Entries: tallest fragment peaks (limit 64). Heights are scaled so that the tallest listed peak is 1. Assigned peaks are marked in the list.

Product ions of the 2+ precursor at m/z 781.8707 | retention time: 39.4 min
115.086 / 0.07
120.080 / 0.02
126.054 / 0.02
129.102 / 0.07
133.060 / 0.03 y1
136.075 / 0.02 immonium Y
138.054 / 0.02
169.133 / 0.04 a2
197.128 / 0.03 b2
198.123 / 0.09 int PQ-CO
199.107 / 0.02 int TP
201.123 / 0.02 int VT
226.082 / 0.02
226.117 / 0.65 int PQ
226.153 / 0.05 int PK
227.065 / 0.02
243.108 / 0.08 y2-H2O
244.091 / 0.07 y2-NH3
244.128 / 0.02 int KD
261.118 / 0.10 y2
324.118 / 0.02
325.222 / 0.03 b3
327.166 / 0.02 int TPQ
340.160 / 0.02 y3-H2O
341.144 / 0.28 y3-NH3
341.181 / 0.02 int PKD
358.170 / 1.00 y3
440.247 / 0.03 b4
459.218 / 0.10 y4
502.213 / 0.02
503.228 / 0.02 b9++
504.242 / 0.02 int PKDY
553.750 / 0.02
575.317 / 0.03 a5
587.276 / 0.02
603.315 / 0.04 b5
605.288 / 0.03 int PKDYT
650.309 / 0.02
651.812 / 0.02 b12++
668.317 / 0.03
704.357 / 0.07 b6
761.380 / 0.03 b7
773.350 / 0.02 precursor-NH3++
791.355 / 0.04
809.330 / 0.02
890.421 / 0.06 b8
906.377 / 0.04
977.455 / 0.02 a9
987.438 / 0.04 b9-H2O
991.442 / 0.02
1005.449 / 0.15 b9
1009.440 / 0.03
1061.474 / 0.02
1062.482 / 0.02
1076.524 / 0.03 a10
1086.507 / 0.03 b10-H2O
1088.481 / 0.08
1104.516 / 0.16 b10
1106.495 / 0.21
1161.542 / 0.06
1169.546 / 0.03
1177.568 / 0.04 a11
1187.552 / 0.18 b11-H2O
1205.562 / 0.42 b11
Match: VPKDYTGEDVTPQN
Confidence in the match: 0.99
Modified residues: none | Molecular formula: C67H103N17O26 | Error: +0.5 ppm | Cleavages seen: 12 of 13 | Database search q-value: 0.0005 | Protein match: Legumain (LGMN, Q99538) | Location: 99-112 | Protein's organism: Homo sapiens | Neutral mass: 1561.727 Da | Order taken from the database: V1-P2

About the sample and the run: The sample was sourced from Homo sapiens. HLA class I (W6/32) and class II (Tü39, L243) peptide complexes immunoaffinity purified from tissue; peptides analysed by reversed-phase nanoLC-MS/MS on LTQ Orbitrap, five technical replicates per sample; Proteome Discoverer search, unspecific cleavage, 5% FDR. Sample details: material: tumor tissue; clinical group: clear cell renal cell carcinoma; extract: HLA class II peptides (Tü39 and L243 immunoprecipitation). The spectra come from peptides that were not subjected to protease digestion. Fragmentation was carried out by HCD, with LTQ Orbitrap as the instrument.